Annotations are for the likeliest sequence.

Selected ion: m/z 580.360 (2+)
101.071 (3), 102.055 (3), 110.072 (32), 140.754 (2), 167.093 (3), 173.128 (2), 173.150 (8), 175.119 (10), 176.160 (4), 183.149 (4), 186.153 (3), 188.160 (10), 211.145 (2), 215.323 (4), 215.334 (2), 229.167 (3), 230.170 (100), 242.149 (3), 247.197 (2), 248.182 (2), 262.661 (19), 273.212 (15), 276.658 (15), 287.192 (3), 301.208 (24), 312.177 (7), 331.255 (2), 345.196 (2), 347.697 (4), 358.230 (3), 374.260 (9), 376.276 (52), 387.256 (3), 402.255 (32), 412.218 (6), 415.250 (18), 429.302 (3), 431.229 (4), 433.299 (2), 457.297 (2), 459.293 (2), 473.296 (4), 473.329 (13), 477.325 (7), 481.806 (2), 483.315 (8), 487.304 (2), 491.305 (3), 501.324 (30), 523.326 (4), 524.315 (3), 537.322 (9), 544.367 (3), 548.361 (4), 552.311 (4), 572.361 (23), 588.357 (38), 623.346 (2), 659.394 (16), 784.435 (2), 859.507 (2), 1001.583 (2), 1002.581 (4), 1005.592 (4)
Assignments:
376.276,y(1) +K[+229.1629]
491.305,y(2) +D
588.357,y(3) +P
659.394,y(4) +A
859.507,y(6) +TV
301.208,b(1) +[+229.1629]-A
402.255,b(2) +T
501.324,b(3) +V
572.361,b(4) +A
784.435,b(6) +PD
473.296,y(2)-H2O
483.315,b(3)-H2O
273.212,a(1)
374.260,a(2)
473.329,a(3)
544.367,a(4)
230.170,whole tag
Possible peptides:
- [+229.1629]-ATVAPDK[+229.1629] [99%]
Modifications: a TMT 6/10/11-plex tag on the N-terminus and a TMT 6/10/11-plex tag on K7 | Molecular formula: C46[13C]8H92N10[15N]2O15 | Share of listed intensity explained: 60% | Bonds covered: 6 of 6 | Observed mass: 1158.705 Da | Order taken from the database: none

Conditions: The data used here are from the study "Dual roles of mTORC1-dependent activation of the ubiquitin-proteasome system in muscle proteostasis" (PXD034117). Origin (species): Mus musculus. Experimental condition: material: skeletal muscle. The digest was prepared with trypsin. Analysis was carried out on Q Exactive HF.